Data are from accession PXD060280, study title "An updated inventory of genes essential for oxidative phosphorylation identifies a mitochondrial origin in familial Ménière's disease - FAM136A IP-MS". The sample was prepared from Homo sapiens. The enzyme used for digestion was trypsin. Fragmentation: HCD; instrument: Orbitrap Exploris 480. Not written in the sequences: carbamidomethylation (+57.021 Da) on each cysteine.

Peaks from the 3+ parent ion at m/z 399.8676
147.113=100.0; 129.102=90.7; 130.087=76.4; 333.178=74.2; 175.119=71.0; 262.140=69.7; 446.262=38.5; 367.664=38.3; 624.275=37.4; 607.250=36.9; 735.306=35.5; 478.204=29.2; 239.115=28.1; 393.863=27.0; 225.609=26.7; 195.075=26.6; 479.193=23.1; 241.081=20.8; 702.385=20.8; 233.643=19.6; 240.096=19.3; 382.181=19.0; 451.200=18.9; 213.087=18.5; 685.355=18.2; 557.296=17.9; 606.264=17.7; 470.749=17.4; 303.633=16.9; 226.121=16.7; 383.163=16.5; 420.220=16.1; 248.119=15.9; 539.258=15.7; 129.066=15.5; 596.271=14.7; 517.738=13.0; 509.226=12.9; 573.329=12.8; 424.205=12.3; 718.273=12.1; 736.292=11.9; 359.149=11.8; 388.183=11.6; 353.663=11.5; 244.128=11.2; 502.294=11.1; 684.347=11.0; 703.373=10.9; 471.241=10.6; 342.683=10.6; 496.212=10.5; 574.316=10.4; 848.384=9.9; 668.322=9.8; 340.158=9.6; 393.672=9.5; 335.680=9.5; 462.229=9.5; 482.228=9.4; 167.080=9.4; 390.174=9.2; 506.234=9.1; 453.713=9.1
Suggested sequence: QETHQQLADK
Confidence: very high
Not ruled out: none
PTMs: none
Molecular formula: C49H80N16O19
Calculated monoisotopic mass: 1196.5786 Da
Precursor error: +2.0 ppm
Explained intensity: 65%
Bonds covered: 8 of 9
Protein match: Small ribosomal subunit protein uS5m (MRPS5, P82675)
Protein positions: 356-365
Neutral mass: 1196.581 Da
Order not shown by the fragments: Q1-E2
Peak identities: 147.113 y1 +K, 262.140 y2 +D, 333.178 y3 +A, 446.262 y4 +L, 574.316 y5 +Q, 702.385 y6 +Q, 420.220 y7(2+) +H, 470.749 y8(2+) +T, 496.212 b4, 624.275 b5 +Q, 129.102 y1-H2O, 130.087 y1-NH3, 244.128 y2-H2O, 557.296 y5-NH3, 685.355 y6-NH3, 342.683 y6-H2O(2+), 462.229 y8-NH3(2+), 240.096 b2-H2O, 241.081 b2-NH3, 478.204 b4-H2O, 479.193 b4-NH3, 606.264 b5-H2O, 607.250 b5-NH3, 303.633 b5-H2O(2+), 735.306 b6-NH3, 367.664 b6-H2O(2+), 848.384 b7-NH3, 424.205 b7-H2O(2+), 517.738 b9-NH3(2+), 393.863 precursor-H2O(3+), 239.115 int. TH